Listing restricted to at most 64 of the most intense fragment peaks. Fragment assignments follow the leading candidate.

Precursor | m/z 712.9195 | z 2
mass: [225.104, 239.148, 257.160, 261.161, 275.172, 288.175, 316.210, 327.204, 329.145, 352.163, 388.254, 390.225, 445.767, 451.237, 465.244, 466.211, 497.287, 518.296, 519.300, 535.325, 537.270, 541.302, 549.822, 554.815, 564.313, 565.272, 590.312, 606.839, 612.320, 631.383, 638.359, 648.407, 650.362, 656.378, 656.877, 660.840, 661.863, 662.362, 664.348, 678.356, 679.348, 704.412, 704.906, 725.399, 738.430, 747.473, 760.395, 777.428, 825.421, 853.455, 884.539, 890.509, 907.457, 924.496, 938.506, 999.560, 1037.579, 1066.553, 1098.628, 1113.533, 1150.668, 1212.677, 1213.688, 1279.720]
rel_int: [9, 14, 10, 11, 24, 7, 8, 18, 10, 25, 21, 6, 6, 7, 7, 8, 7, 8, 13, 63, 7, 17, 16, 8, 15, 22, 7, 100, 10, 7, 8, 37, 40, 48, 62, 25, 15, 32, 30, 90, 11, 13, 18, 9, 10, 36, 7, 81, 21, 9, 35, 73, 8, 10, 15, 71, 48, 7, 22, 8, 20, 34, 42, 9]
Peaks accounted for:
ion	m/z
y2-H2O	257.160
internal-IF	261.161
y2	275.172
b3	327.204
internal-NVD	329.145
internal-VDH	352.163
y3	388.254
b8++	445.767
internal-DHVI	465.244
internal-HVIF	497.287
y4-NH3	518.296
b9++	519.300
y4	535.325
b5	541.302
y9++	549.822
y10++	606.839
y5-NH3	631.383
y5	648.407
a6	650.362
y11++	656.378
y11++ isotope	656.877
b6	678.356
precursor-NH3++	704.412
y6	747.473
b7-NH3	760.395
b7	777.428
y7	884.539
b8	890.509
y8	999.560
b9	1037.579
y9	1098.628
b10	1150.668
y10	1212.677
y10 isotope	1213.688
Possible identities: {"IVNVDHVIFLQK": "99%"}
Chemical formula: C67H109N17O17; Monoisotopic mass: 1423.8187 Da; Mass error: +4.0 ppm; Bonds covered: 10 of 11; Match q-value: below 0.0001; Measured neutral mass: 1423.824 Da; Residues whose order the peaks leave open: Q11-K12

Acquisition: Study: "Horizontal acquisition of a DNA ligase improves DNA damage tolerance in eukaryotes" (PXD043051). Material from Adineta vaga was analysed. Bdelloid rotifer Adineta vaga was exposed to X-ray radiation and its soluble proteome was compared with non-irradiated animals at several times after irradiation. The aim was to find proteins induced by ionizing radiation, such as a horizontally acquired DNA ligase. Recorded for this sample: material: whole animal soluble protein extract. Protein digestion was performed with trypsin. MS/MS acquired on timsTOF Pro.